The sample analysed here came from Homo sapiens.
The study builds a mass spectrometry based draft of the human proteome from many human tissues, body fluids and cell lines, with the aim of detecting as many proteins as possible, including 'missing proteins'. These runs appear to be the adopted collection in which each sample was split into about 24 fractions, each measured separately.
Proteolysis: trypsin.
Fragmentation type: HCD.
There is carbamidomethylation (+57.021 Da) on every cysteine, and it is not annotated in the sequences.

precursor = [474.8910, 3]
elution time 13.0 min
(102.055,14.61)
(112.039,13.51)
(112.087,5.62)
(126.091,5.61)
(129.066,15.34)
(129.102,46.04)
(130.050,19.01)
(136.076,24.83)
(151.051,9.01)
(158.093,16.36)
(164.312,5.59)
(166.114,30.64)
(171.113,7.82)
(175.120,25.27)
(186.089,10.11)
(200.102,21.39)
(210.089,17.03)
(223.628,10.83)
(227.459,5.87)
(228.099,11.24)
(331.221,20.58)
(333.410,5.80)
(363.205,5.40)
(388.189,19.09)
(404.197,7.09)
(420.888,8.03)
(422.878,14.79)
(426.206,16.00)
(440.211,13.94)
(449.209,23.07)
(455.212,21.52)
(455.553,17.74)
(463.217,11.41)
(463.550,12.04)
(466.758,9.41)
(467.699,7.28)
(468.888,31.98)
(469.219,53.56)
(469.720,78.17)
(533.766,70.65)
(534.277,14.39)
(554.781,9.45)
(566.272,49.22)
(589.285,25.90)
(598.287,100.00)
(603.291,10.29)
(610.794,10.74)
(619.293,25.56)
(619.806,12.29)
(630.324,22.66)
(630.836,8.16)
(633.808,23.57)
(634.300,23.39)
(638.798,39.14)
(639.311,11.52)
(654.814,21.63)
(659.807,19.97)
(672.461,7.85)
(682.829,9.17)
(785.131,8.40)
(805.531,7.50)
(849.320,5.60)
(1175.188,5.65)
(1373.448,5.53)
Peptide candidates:
  (+42.01)-NAEKYAEEDRR	confident
Theoretical neutral mass: 1421.6535 Da
Error: -1.6 ppm
Backbone bonds with an ion: 8 of 10
Organism: Homo sapiens
Precursor neutral mass: 1421.651 Da
Order not shown by the fragments: A6-E8
Fragment annotation:
Imm-E 102.055
Imm-R-NH3 112.087
a1+ 129.066
Imm-Y 136.076
y1-NH3+ 158.093
y2++ 166.114
y1+ 175.120
a2+ 200.102
b2-H2O+ 210.089
y3++ 223.628
b2+ 228.099
y2+ 331.221
int(KYA) 363.205
y6++ 388.189
y10+++ 422.878
precursor-H2O+++ 468.888
precursor-NH3+++ 469.219
y7++ 469.720
y8++ 533.766
y9-H2O++ 589.285
y9++ 598.287
y10++ 633.808